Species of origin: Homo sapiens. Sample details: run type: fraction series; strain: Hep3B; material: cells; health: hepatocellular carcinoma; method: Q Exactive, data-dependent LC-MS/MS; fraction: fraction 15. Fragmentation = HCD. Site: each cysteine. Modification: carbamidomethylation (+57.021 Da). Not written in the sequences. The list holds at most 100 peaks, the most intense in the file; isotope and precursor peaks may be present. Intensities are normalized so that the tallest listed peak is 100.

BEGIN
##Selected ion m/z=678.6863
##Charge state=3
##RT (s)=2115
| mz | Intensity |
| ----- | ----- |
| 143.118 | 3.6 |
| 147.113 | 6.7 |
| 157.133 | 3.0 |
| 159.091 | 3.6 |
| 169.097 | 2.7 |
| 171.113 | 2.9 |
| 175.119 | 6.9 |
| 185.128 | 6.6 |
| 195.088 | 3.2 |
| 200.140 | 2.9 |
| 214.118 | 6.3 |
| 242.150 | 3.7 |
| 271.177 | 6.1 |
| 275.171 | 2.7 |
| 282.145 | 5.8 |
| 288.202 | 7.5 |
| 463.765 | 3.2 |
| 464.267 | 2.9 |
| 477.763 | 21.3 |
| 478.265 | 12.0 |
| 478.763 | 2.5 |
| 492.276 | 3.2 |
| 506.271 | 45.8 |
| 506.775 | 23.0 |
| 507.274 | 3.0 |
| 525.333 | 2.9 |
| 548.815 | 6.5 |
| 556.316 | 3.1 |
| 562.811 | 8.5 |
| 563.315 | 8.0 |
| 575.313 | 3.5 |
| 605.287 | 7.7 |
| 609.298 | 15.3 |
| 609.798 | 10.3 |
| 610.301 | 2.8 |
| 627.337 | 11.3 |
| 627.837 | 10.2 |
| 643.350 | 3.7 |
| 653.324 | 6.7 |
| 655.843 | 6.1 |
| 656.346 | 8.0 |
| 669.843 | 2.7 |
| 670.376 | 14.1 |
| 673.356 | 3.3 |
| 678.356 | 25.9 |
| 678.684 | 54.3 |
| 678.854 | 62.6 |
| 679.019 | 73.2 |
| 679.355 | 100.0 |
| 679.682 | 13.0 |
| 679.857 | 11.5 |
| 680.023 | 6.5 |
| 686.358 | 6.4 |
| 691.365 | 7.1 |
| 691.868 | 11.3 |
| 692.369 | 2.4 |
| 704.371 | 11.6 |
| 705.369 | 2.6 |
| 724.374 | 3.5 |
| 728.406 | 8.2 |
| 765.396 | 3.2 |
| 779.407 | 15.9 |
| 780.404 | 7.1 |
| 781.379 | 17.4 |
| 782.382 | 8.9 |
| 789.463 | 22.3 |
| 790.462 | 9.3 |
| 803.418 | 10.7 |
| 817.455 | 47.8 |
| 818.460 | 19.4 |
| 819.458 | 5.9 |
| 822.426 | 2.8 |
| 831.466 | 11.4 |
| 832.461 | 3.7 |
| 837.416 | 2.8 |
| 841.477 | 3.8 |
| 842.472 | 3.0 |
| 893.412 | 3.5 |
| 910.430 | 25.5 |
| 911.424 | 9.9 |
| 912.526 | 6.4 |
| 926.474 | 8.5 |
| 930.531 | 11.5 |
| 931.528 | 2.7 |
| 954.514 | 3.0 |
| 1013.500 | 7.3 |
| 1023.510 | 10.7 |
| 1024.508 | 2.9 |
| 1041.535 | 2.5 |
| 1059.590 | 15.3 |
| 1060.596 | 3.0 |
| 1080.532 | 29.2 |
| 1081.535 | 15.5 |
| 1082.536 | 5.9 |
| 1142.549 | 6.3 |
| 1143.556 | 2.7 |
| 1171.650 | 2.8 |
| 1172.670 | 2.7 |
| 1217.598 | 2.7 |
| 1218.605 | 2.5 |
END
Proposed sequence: RYPSLSLHGIEGAFSGSGAK
Conf.: 0.99
Modifications: none; Molecular formula: C90H140N26O28; Error: +2.0 ppm; Matched intensity: 65%; Source protein: Cytosolic non-specific dipeptidase (CNDP2, Q96KP4); Protein's organism: Homo sapiens; Precursor neutral mass: 2033.037 Da
Fragment ions: 143.118 (int(GI-CO)), 147.113 (y1), 171.113 (int(GI)), 195.088 (int(HG)), 200.140 (y2-H2O), 275.171 (y3), 477.763 (b8++), 478.265 (b8++ 13C), 478.763 (b8++ 13C2), 506.271 (b9++), 506.775 (b9++ 13C), 507.274 (b9++ 13C2), 562.811 (b10++), 563.315 (b10++ 13C), 609.298 (y13++), 609.798 (y13++ 13C), 610.301 (y13++ 13C2), 627.337 (b11++), 627.837 (b11++ 13C), 653.324 (y7), 655.843 (b12++), 656.346 (b12++ 13C), 678.684 (p+++), 679.019 (p+++ 13C), 679.355 (p+++ 13C2), 686.358 (b6-H2O), 691.365 (b13++), 691.868 (b13++ 13C), 692.369 (b13++ 13C2), 704.371 (b6), 705.369 (b6 13C), 724.374 (y8), 781.379 (y9), 782.382 (y9 13C), 789.463 (a7), 790.462 (a7 13C), 817.455 (b7), 818.460 (b7 13C), 819.458 (b7 13C2), 893.412 (y10-NH3), 910.430 (y10), 954.514 (b8), 1023.510 (y11), 1024.508 (y11 13C), 1080.532 (y12), 1081.535 (y12 13C), 1082.536 (y12 13C2), 1217.598 (y13), 1218.605 (y13 13C)